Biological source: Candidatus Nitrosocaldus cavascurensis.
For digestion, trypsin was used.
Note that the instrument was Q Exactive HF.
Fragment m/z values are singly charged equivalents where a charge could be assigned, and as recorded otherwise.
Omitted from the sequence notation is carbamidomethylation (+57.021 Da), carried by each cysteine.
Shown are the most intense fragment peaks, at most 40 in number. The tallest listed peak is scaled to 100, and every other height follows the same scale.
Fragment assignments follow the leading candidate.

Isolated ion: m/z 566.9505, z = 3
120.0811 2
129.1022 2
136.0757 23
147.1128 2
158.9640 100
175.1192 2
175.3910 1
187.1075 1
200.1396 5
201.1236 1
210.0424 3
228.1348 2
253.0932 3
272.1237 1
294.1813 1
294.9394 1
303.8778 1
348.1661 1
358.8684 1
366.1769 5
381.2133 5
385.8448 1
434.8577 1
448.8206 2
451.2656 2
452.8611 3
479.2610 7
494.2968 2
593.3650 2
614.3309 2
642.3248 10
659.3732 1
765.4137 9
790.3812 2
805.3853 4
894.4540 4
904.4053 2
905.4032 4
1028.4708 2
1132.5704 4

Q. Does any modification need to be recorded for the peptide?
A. The answer is no.

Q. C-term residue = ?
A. Lysine (K).

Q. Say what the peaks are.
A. {"147.1128": "y1 +K", "294.1813": "y2 +F", "381.2133": "y3 +S", "494.2968": "y4 +I", "593.3650": "y5 +V", "765.4137": "y7 +GD", "894.4540": "y8 +E", "253.0932": "b2 +HD", "366.1769": "b3 +L", "479.2610": "b4 +I", "642.3248": "b5 +Y", "805.3853": "b6 +Y", "129.1022": "y1-H2O", "348.1661": "b3-H2O", "451.2656": "a4", "614.3309": "a5", "272.1237": "internal-GDV", "120.0811": "imm. F", "136.0757": "imm. Y"}

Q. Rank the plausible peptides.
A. HDLIYYEGDVISFK, 0.99

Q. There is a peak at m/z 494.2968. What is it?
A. The peak at m/z 494.2968 comes from y4, that is, the last 4 residues (ISFK), charge 1+.

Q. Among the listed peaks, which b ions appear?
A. b2, b3, b4, b5 and b6.